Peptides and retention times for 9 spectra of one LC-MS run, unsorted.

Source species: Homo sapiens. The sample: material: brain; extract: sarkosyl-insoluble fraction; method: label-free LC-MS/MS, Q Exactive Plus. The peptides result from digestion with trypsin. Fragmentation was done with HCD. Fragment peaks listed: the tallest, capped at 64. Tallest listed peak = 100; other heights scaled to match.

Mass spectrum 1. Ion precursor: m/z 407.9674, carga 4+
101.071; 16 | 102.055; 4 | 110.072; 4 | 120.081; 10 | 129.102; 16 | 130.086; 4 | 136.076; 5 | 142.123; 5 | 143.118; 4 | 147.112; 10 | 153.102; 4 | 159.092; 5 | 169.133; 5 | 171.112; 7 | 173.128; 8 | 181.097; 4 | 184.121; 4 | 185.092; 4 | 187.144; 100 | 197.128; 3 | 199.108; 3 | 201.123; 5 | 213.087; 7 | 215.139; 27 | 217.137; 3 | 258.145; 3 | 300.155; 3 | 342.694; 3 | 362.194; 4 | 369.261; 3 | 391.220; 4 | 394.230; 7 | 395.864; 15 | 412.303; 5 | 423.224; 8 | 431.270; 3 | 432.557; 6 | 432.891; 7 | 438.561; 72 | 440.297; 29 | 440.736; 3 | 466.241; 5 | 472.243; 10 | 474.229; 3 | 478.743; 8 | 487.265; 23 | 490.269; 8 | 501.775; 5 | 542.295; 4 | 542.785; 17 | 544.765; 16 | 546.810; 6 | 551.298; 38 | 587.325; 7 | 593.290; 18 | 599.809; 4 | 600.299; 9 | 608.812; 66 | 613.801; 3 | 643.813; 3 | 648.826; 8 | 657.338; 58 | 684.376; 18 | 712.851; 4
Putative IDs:
* TLTPDQWARERQK: 0.99
Assignments: Imm-Q = 101.071, Imm-E = 102.055, y1-H2O = 129.102, y1-NH3 = 130.086, y1 = 147.112, Imm-W = 159.092, int TP-CO = 171.112, int TP-H2O = 181.097, int PD-CO = 185.092, a2 = 187.144, b2-H2O = 197.128, int TP = 199.108, int PD = 213.087, b2 = 215.139, y2-NH3 = 258.145, y6²⁺ = 394.230, y3 = 431.270, y10³⁺ = 438.561, y11³⁺ = 472.243, y7²⁺ = 487.265, y8-NH3²⁺ = 542.785, y8²⁺ = 551.298, y9-H2O²⁺ = 599.809, y9-NH3²⁺ = 600.299, y9²⁺ = 608.812, y10-NH3²⁺ = 648.826, y10²⁺ = 657.338
RT: 55.4 min

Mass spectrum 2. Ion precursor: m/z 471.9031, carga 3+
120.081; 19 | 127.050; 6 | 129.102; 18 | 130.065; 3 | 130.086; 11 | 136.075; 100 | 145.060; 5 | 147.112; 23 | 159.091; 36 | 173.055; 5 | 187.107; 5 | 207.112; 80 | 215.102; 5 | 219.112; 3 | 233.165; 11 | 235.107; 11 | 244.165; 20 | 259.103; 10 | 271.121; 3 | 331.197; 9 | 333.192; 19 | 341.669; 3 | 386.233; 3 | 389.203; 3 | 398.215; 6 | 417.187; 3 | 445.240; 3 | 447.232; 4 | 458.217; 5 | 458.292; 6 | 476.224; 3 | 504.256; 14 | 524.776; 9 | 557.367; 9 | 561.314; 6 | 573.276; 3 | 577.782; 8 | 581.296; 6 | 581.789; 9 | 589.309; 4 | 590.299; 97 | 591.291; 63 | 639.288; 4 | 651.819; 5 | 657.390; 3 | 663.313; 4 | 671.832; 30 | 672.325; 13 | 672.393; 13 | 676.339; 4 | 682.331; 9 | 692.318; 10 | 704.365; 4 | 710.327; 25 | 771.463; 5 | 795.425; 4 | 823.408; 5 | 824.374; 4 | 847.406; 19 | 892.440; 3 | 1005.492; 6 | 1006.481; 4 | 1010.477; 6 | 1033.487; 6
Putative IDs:
* AYMRTSISGNWK: 0.99
Assignments: int SG-H2O = 127.050, y1-H2O = 129.102, y1-NH3 = 130.086, Imm-Y = 136.075, int SG = 145.060, y1 = 147.112, Imm-W = 159.091, a2 = 207.112, b2 = 235.107, int SGN = 259.103, y2 = 333.192, int TSIS = 389.203, y3 = 447.232, int MRTS = 476.224, y4 = 504.256, y9²⁺ = 524.776, y5-H2O = 573.276, y10-H2O²⁺ = 581.296, y10-NH3²⁺ = 581.789, y10²⁺ = 590.299, y5 = 591.291, y11-NH3²⁺ = 663.313, y11²⁺ = 671.832, a6 = 682.331, b6-H2O = 692.318, y6 = 704.365, b6 = 710.327, b7 = 823.408
RT: 75.1 min

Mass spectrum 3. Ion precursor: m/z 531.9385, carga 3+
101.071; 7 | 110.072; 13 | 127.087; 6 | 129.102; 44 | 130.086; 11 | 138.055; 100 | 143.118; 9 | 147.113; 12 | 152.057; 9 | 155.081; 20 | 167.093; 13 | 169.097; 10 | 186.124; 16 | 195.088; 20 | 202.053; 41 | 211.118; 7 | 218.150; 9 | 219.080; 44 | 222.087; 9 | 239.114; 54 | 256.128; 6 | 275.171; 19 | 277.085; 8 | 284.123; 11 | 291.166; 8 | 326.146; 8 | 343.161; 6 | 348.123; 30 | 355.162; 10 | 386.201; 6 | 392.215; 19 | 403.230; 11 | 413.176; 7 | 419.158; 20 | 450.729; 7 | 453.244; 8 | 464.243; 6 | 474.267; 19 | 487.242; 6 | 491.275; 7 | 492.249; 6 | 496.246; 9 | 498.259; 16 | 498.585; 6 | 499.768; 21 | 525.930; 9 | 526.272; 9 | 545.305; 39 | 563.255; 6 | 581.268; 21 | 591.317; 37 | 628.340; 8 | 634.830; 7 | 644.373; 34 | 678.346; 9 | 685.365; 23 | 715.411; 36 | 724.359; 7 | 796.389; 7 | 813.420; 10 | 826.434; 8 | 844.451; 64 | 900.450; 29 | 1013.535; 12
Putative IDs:
* THSSPALSQGHVTGSK: 0.99
Assignments: Imm-Q = 101.071, Imm-H = 110.072, y1-H2O = 129.102, y1-NH3 = 130.086, y1 = 147.113, a2 = 211.118, b2 = 239.114, int SPA = 256.128, y3 = 291.166, b3 = 326.146, int SSPA = 343.161, int LSQG = 386.201, y4 = 392.215, b4 = 413.176, y9²⁺ = 450.729, y5 = 491.275, y10-H2O²⁺ = 498.259, parent-H2O³⁺ = 525.930, b6-H2O = 563.255, b6 = 581.268, y12²⁺ = 591.317, y6 = 628.340, y13²⁺ = 634.830, y14²⁺ = 678.346, y7 = 685.365, b15²⁺ = 724.359, y8-NH3 = 796.389, y8 = 813.420, y9 = 900.450, y10 = 1013.535
RT: 16.8 min

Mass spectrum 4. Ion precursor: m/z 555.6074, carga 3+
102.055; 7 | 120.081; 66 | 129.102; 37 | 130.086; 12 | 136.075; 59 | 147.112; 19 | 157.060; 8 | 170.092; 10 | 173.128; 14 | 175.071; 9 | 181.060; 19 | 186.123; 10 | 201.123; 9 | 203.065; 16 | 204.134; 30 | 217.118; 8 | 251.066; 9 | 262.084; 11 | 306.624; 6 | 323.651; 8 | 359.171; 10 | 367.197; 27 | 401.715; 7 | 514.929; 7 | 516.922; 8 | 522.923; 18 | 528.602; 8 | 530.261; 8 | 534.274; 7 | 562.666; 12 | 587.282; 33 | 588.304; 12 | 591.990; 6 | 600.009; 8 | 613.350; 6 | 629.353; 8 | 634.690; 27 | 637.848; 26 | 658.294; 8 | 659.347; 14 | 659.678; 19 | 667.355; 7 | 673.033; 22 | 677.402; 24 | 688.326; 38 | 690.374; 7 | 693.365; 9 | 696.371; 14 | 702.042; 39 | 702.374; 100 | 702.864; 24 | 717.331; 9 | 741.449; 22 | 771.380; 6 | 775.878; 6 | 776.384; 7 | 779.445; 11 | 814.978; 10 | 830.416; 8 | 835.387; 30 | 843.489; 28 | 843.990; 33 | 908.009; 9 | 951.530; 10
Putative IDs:
* NM[+15.9949]EVRAIFTGYYGK: 0.99
Assignments: Imm-E = 102.055, Imm-F = 120.081, y1-H2O = 129.102, y1-NH3 = 130.086, Imm-Y = 136.075, y1 = 147.112, y2-H2O = 186.123, y2 = 204.134, b2 = 262.084, b5²⁺ = 323.651, b6²⁺ = 359.171, y3 = 367.197, y4 = 530.261, parent-CH4SO³⁺ = 534.274, y5 = 587.282, y10²⁺ = 588.304, y11²⁺ = 637.848, y6 = 688.326, y12-H2O²⁺ = 693.365, y12²⁺ = 702.374, b6 = 717.331, y13²⁺ = 775.878, y13²⁺+i = 776.384, b7 = 830.416, y7 = 835.387
RT: 113.0 min

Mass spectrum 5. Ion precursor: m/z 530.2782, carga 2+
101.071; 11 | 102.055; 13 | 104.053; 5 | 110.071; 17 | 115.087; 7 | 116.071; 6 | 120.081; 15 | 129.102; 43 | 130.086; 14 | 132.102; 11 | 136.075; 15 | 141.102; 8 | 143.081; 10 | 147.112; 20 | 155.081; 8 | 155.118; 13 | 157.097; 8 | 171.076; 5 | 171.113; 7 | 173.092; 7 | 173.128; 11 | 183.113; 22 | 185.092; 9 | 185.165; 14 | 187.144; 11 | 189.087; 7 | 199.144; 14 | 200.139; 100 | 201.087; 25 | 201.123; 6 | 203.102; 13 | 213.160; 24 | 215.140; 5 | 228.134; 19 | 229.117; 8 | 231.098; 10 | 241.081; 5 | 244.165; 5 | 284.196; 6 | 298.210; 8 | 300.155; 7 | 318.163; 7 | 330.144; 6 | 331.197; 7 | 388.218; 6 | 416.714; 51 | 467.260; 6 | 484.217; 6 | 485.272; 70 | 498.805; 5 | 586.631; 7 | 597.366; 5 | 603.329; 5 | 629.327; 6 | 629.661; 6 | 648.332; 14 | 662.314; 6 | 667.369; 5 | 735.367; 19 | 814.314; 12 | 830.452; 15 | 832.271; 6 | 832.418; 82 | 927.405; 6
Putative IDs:
* NLPSYPGPSK: 0.99
Assignments: y1-H2O = 129.102, y1-NH3 = 130.086, Imm-Y = 136.075, y1 = 147.112, int PG = 155.081, int PS-CO = 157.097, int PS = 185.092, a2 = 200.139, b2 = 228.134, y3 = 331.197, y4 = 388.218, y8²⁺ = 416.714, y5-H2O = 467.260, y5 = 485.272, y6 = 648.332, y7 = 735.367, y8 = 832.418
RT: 56.9 min

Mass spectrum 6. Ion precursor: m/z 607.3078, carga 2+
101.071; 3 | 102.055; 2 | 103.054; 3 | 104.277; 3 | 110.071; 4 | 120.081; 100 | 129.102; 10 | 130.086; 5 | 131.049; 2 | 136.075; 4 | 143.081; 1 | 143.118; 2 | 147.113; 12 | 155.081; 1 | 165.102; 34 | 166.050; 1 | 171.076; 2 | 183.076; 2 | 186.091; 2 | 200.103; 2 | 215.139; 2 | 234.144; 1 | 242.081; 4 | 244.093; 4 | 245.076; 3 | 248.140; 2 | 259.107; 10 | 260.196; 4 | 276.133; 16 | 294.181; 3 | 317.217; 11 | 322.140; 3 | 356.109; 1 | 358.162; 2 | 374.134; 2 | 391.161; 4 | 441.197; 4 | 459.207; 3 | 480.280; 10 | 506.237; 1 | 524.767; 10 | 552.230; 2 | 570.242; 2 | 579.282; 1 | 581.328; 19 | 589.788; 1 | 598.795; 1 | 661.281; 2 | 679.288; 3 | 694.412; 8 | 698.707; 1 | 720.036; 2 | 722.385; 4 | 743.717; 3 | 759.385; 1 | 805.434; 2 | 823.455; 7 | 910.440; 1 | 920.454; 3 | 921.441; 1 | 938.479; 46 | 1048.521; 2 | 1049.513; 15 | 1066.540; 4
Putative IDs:
* FQDEITYGLK: 0.99
Assignments: Imm-Q = 101.071, Imm-E = 102.055, Imm-F = 120.081, y1-H2O = 129.102, y1-NH3 = 130.086, Imm-Y = 136.075, y1 = 147.113, int IT = 215.139, int QD = 244.093, int DE = 245.076, a2 = 248.140, b2-NH3 = 259.107, y2 = 260.196, b2 = 276.133, y3 = 317.217, int TYG = 322.140, int DEI = 358.162, b3-NH3 = 374.134, b3 = 391.161, int DEIT = 459.207, y4 = 480.280, y9-H2O²⁺ = 524.767, y5 = 581.328, parent-NH3²⁺ = 598.795, y6 = 694.412, y7 = 823.455, y8 = 938.479, y9-H2O = 1048.521, y9 = 1066.540
RT: 106.0 min

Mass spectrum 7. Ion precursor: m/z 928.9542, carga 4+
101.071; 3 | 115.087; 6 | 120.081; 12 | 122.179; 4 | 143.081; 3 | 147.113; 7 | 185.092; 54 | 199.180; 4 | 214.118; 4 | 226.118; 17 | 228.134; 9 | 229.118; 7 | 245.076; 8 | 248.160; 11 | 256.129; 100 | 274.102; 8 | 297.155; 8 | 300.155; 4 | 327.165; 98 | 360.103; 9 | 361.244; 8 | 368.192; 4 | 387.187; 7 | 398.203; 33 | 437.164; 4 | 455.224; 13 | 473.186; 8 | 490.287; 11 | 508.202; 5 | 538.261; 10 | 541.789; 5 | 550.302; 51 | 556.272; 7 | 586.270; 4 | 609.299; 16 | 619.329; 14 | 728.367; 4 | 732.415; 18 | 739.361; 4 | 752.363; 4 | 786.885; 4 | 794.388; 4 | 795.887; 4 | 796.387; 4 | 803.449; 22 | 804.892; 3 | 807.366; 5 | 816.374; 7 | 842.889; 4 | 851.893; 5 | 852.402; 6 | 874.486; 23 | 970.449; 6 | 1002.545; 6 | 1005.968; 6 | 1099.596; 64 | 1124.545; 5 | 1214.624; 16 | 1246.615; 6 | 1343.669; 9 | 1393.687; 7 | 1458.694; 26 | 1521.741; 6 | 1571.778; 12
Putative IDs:
* [+42.0106]-AAAAAGTATSQRFFQSFSDALIDEDPQAALEELTK: 0.99
Assignments: Imm-Q = 101.071, int AA-CO = 115.087, Imm-F = 120.081, int AA = 143.081, y1 = 147.113, b2 = 185.092, int AAA = 214.118, int PQ = 226.118, a3 = 228.134, int ID = 229.118, int DE = 245.076, y2 = 248.160, b3 = 256.129, int SDA = 274.102, int PQA = 297.155, int DAL = 300.155, b4 = 327.165, int DED = 360.103, y3 = 361.244, int PQAA = 368.192, int SDAL = 387.187, b5 = 398.203, int SFSD = 437.164, b6 = 455.224, int IDED = 473.186, y4 = 490.287, b7-H2O = 538.261, y10-NH3²⁺ = 541.789, y10²⁺ = 550.302, b7 = 556.272, b8-H2O = 609.299, y5 = 619.329, y6 = 732.415, b15-H2O²⁺ = 752.363, b16-H2O²⁺ = 795.887, b16-H2O²⁺+i = 796.387, y7 = 803.449, b16²⁺ = 804.892, y8 = 874.486, b19-H2O²⁺ = 970.449, y9 = 1002.545, b20-H2O²⁺ = 1005.968, y10 = 1099.596, y11 = 1214.624, b13 = 1246.615, y12 = 1343.669, b14 = 1393.687, y13 = 1458.694, b15 = 1521.741, y14 = 1571.778
RT: 149.3 min

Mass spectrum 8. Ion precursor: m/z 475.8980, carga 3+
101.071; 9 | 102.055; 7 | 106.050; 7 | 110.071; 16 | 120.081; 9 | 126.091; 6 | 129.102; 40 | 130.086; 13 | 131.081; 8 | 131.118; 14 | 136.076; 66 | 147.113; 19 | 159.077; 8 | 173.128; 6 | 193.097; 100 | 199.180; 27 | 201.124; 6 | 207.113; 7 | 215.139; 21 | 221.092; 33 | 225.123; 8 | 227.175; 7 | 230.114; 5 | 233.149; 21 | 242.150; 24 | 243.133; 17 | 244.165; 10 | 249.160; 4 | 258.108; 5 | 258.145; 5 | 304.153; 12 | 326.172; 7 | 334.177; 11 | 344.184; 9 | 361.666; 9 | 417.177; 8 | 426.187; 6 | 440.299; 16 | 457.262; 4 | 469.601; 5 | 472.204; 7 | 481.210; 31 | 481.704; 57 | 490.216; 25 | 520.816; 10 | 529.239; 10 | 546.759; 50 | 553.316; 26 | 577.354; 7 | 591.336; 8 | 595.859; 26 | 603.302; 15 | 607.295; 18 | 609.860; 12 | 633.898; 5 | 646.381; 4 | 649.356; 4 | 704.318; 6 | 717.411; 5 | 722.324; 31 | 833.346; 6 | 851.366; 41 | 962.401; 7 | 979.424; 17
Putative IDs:
* GYILQEDGRSC[+57.0215]K: 0.99
Assignments: Imm-Q = 101.071, Imm-E = 102.055, y1-H2O = 129.102, y1-NH3 = 130.086, Imm-Y = 136.076, y1 = 147.113, a2 = 193.097, int IL-CO = 199.180, b2 = 221.092, int IL = 227.175, int QE-CO = 230.114, int LQ = 242.150, int QE = 258.108, y5²⁺ = 304.153, b3 = 334.177, y6²⁺ = 361.666, y7-H2O²⁺ = 417.177, y7²⁺ = 426.187, y8-H2O²⁺ = 481.210, y8-NH3²⁺ = 481.704, y8²⁺ = 490.216, y9²⁺ = 546.759, y10²⁺ = 603.302, y5 = 607.295, y6-H2O = 704.318, y6 = 722.324, y7 = 851.366, y8-NH3 = 962.401, y8 = 979.424
RT: 43.5 min

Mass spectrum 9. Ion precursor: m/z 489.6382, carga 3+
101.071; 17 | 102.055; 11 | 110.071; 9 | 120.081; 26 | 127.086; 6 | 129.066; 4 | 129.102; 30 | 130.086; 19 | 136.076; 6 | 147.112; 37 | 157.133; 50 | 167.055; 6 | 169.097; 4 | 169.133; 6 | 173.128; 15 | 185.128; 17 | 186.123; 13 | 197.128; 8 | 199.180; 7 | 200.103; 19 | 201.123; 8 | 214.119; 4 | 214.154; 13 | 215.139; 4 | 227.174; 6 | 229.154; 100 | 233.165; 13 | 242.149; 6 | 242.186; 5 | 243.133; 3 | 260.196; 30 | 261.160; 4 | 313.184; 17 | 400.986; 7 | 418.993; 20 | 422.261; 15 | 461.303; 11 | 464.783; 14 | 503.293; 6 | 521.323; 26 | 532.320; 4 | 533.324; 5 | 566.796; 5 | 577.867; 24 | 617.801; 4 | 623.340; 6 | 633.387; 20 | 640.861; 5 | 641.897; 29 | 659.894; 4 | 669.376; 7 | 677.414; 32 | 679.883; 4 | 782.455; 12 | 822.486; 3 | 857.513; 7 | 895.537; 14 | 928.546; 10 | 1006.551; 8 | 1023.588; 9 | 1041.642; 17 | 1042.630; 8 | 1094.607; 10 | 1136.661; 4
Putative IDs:
* LAQILAARQLEIK: 0.99
Assignments: Imm-Q = 101.071, Imm-E = 102.055, y1-H2O = 129.102, y1-NH3 = 130.086, y1 = 147.112, a2 = 157.133, b2 = 185.128, int IL-CO = 199.180, int AQ = 200.103, int QI-CO = 214.154, int LE-CO = 215.139, int IL = 227.174, int QI = 242.149, y2-H2O = 242.186, int LE = 243.133, y2 = 260.196, b3 = 313.184, y8²⁺ = 464.783, y9²⁺ = 521.323, y10²⁺ = 577.867, y11-NH3²⁺ = 633.387, y11²⁺ = 641.897, y12²⁺ = 677.414, y7 = 857.513, y8 = 928.546, y9 = 1041.642
RT: 124.6 min